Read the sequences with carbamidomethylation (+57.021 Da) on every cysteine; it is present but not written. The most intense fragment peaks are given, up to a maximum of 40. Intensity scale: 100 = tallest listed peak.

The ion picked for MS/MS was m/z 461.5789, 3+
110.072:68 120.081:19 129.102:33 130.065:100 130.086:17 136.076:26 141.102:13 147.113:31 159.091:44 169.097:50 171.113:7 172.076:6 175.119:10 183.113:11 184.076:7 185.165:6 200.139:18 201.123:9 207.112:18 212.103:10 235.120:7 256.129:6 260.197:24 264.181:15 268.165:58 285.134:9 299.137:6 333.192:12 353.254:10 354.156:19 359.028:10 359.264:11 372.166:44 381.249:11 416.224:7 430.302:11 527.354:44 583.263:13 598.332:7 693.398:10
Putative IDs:
- SFHPNWSPAVIK: 0.99
Modified residues: none
Calculated mass: 1381.7143 Da
Precursor mass error: +0.4 ppm
Share of listed intensity explained: 69%
Organism: Glycine max
Precursor neutral mass: 1381.715 Da
Peak identities: 147.113 y1 | 260.197 y2 | 359.264 y3 | 430.302 y4 | 527.354 y5 | 264.181 y5++ | 372.166 b3 | 583.263 b5 | 129.102 y1-H2O | 130.086 y1-NH3 | 354.156 b3-H2O | 207.112 a2 | 141.102 int PA-CO | 169.097 int PA | 171.113 int AV | 212.103 int PN | 235.120 int HP | 256.129 int SPA | 268.165 int PAV | 285.134 int FH | 381.249 int PAVI | 110.072 imm H | 120.081 imm F | 159.091 imm W

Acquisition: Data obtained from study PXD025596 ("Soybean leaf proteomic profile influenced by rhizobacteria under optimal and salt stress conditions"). The biological source of the sample is Glycine max. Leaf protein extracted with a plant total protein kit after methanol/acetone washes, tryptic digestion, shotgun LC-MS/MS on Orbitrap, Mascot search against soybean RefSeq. Experimental condition: material: leaf; setting: growth chamber, vermiculite; time: 28 days after planting. Enzyme used for proteolysis: trypsin. The instrument used was Q Exactive HF.